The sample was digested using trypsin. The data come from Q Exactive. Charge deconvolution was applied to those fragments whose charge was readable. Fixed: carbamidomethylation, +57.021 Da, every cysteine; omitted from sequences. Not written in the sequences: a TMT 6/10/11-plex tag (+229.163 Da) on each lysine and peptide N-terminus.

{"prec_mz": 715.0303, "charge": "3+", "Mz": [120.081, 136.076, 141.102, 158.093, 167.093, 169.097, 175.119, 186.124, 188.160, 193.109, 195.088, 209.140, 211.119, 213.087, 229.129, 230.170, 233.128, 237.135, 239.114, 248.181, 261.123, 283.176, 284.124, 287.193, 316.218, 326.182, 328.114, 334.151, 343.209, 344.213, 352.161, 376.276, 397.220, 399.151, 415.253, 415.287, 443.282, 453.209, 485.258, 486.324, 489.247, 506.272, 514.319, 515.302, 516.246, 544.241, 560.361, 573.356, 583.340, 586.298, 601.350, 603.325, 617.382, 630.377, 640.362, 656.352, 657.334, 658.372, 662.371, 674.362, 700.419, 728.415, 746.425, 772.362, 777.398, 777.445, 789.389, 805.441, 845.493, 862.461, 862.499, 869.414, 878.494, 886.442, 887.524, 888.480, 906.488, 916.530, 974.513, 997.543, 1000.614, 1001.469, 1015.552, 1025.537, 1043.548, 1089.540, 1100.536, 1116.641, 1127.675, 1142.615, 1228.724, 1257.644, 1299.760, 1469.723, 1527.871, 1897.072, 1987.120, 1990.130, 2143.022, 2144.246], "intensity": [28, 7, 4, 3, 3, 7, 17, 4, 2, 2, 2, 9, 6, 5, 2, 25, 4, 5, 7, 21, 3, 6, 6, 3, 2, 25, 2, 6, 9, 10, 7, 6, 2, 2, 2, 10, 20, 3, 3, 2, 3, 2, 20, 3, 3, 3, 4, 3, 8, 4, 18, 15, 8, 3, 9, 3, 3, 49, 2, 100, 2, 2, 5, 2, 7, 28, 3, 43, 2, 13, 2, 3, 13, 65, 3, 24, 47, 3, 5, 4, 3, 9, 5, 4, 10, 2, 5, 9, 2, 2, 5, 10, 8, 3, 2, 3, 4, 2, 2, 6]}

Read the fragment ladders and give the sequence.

The precursor is at m/z 715.0303, its charge is 3+, and its neutral mass is 2142.069 Da.

Here is the y series, read from the C-terminus and starting from water plus a proton (19.018):
y1 175.119: +156.101 = R
y3 343.209: +168.090 = possibly A + P
y4 506.272: +163.063 = Y
y5 603.325: +97.053 = P
y6 674.362: +71.037 = A
y7 789.389: +115.027 = D
y8 886.442: +97.053 = P
y9 1001.469: +115.027 = D
y10 1100.536: +99.067 = V
MH+ minus the last y ion: 1042.54 = an unread stretch

b series, reading in from the N-terminus, initial value a proton (1.007):
b1 287.193: +286.186 = G with the terminal +229.16
b2 344.213: +57.020 = G
b3 443.282: +99.069 = V
b4 514.319: +71.037 = A
b5 601.350: +87.031 = S
b6 658.372: +57.022 = G
b7 805.441: +147.069 = F
b8 906.488: +101.047 = T
b9 1043.548: +137.060 = H
b10 1142.615: +99.067 = V
b11 1257.644: +115.029 = D
b13 1469.723: +212.079 = possibly D + P

From these steps alone: GGVASGFTHVDPDAPY(168.090 Da)R.

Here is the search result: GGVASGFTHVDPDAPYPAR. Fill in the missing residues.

PA weighs 168.090, for the gap of 168.090.
Calculated mass 2142.070 Da; observed 2142.069 Da.

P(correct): 99%
Ion assignments:
- y1, 175.119
- y3, 343.209
- y4, 506.272
- y5, 603.325
- y6, 674.362
- y7, 789.389
- y8, 886.442
- y9, 1001.469
- y10, 1100.536
- b1, 287.193
- b2, 344.213
- b3, 443.282
- b4, 514.319
- b5, 601.350
- b6, 658.372
- b7, 805.441
- b8, 906.488
- b9, 1043.548
- b10, 1142.615
- b11, 1257.644
- b13, 1469.723
- y1-NH3, 158.093
- y2-NH3, 229.129
- y3-NH3, 326.182
- y4-NH3, 489.247
- y5-NH3, 586.298
- y6-NH3, 657.334
- y7-NH3, 772.362
- y8-NH3, 869.414
- b5-H2O, 583.340
- b6-H2O, 640.362
- b8-H2O, 888.480
- b9-H2O, 1025.537
- a2, 316.218
- a3, 415.287
- a4, 486.324
- a5, 573.356
- a6, 630.377
- a7, 777.445
- a8, 878.494
- a9, 1015.552
- int(AP-CO), 141.102
- int(AP), 169.097
- int(HV-CO), 209.140
- int(TH-CO), 211.119
- int(DP), 213.087
- int(PY-CO), 233.128
- int(HV), 237.135
- int(TH), 239.114
- int(PY), 261.123
- int(PDA), 284.124
- int(DPD), 328.114
- int(HVD), 352.161
- int(DPDA), 399.151
- int(THVD), 453.209
- int(PDAPY), 544.241
- immonium F, 120.081
- immonium Y, 136.076
- whole tag, 230.170